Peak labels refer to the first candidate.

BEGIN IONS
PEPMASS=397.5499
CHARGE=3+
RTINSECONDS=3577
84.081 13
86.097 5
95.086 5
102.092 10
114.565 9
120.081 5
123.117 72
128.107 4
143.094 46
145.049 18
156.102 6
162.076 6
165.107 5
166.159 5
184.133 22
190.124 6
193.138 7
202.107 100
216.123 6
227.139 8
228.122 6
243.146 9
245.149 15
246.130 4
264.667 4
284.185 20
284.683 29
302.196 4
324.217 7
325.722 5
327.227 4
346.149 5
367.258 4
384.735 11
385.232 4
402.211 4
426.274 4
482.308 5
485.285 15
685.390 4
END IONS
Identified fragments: -
Proposed sequence: unknown
Measured neutral mass: 1189.628 Da

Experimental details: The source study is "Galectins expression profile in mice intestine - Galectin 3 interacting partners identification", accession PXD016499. Sample origin: Mus musculus. The study asks whether glycolipid- and galectin-driven (GL-Lect) endocytosis operates in mouse intestinal enterocytes. Galectins in jejunum enterocyte lysates were enriched with lactose beads and identified by MS. His-tagged galectin-3 bound to jejunum (versus PBS alone) was pulled down with Ni-NTA to identify its binding partners. Recorded for this sample: strain: C57BL/6; material: jejunum enterocytes. Peptides were produced with trypsin as the protease. The peptide ions were fragmented by HCD.